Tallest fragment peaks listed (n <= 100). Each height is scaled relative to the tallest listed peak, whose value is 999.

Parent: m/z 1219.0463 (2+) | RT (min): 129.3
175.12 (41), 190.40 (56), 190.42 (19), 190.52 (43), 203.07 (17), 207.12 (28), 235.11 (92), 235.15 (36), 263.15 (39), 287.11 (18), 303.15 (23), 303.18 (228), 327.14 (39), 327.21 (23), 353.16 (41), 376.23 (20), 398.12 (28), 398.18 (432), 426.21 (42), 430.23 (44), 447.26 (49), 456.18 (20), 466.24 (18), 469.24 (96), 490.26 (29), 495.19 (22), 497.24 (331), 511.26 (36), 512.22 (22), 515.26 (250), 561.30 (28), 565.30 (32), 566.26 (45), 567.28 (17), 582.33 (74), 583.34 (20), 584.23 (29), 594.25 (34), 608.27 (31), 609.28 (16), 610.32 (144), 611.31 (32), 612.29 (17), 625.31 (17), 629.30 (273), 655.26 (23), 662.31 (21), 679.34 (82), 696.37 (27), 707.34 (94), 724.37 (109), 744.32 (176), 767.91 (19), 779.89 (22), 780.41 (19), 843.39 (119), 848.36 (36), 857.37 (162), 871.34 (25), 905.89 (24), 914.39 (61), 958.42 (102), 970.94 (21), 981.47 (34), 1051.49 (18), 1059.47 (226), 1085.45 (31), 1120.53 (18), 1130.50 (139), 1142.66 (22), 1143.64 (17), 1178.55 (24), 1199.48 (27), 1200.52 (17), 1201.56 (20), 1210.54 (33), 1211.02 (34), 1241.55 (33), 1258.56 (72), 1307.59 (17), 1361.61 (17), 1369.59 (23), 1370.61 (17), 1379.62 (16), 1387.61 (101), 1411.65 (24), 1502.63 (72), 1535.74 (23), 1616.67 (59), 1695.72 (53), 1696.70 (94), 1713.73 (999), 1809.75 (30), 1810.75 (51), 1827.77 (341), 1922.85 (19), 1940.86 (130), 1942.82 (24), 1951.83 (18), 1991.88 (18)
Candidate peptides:
1. AYYVLNPNDEQATDVDNPDQR (0.99)
Molecular formula: C103H153N29O40
Precursor error: -2.0 ppm
Intensity explained: 66%
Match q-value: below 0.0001
Measured neutral mass: 2436.078 Da
Residues the ladder does not order: A1-V4, P18-R21
Peak annotations:
ion	m/z
y15	1713.73
y16	1827.77
b4	497.24
y5	629.30
y4	515.26
y9	1059.47
y6	744.32
y15++	857.37
b5	610.32
y10	1130.50
y17	1940.86
y7	843.39
b6	724.37
y8	958.42
y12	1387.61
a4	469.24
y15-NH3	1696.70
b6-NH3	707.34
a5	582.33
y13	1502.63
y11	1258.56
y16++	914.39
y14	1616.67
y15-H2O	1695.72
y16-NH3	1810.75
y15-H2O++	848.36
y11-NH3	1241.55
y16-H2O	1809.75
internal-YVLN	490.26
internal-PNDEQ	584.23
a6	696.37
internal-PNDEQA	655.26
y12-H2O	1369.59
y17++	970.94
b17	1922.85
b12-NH3	1361.61
b11	1307.59

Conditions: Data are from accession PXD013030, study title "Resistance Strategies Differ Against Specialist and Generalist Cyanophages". Experimental condition: organism: Synechococcus; treatment: cyanophage infection. Cleaved with trypsin. Recorded with HCD fragmentation (instrument: Q Exactive).